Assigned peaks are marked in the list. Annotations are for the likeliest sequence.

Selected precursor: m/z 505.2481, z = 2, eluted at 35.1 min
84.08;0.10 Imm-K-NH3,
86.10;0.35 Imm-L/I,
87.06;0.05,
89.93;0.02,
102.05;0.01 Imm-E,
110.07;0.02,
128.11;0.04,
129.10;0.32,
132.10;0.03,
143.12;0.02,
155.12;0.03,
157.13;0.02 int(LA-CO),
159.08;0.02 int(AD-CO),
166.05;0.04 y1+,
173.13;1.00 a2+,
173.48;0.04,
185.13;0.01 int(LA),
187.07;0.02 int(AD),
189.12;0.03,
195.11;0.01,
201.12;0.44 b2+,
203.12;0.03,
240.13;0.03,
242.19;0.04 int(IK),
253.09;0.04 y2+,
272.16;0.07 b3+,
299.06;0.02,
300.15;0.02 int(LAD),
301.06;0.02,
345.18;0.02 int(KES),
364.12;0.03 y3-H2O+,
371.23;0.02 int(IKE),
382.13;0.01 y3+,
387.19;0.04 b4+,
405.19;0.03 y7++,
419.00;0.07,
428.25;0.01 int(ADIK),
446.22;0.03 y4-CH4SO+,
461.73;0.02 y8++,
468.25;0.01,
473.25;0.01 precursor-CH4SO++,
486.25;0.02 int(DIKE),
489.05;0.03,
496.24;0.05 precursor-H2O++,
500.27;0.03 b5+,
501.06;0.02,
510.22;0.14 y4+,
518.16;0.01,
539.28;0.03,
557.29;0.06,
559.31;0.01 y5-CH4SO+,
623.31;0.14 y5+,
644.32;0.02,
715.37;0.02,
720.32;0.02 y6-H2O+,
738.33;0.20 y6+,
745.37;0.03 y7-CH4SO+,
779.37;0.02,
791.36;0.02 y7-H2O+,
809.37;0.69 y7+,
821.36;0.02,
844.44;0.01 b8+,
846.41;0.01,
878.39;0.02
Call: SLADIKESM(+15.99) (0.99)
PTMs: oxidation on M9; Calculated monoisotopic mass: 1008.4798 Da; Error: +1.9 ppm; Share of listed intensity explained: 78%; Bond coverage: 8 of 8; Stretches of unproven order: none

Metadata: This one is from Homo sapiens. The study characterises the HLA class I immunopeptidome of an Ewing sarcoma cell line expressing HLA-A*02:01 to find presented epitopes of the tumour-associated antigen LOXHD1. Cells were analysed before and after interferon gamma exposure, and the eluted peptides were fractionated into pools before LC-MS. Data were acquired on peptides that had not been treated with a protease. Acquisition: HCD on Orbitrap Fusion.